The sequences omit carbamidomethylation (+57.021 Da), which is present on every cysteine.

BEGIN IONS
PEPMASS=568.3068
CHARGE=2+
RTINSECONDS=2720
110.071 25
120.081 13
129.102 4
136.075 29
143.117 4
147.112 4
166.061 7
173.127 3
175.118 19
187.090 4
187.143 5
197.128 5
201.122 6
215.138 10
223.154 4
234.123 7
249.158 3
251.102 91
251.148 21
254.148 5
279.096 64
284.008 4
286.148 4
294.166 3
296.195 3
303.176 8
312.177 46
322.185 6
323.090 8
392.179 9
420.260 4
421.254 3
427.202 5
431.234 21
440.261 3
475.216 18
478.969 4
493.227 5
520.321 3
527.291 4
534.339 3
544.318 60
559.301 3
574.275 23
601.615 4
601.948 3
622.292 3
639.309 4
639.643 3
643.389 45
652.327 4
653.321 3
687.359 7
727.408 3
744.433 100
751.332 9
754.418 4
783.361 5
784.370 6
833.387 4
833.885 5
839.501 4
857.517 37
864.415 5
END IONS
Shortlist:
* DYLTVLQQR (confident)
Formula: C50H82N14O16
Theoretical neutral mass: 1134.6033 Da
Precursor error: -3.8 ppm
Protein's organism: Homo sapiens
Precursor neutral mass: 1134.599 Da
Order not shown by the fragments: D1-Y2
Fragment ions: 744.433 (y6+); 251.102 (a2+); 279.096 (b2+); 544.318 (y4+); 643.389 (y5+); 857.517 (y7+); 136.075 (immonium Y); 431.234 (y3+); 175.118 (y1+); 475.216 (b4-H2O+); 215.138 (int LT); 392.179 (b3+); 303.176 (y2+); 201.122 (int TV); 187.143 (int LT-CO); 493.227 (b4+); 197.128 (int LT-H2O); 420.260 (y7-H2O++); 839.501 (y7-H2O+); 286.148 (y2-NH3+); 527.291 (y4-NH3+); 559.301 (precursor-H2O++); 727.408 (y6-NH3+); 173.127 (int TV-CO)

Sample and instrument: Source organism: Homo sapiens. Cleavage enzyme: trypsin. Frag. method: HCD.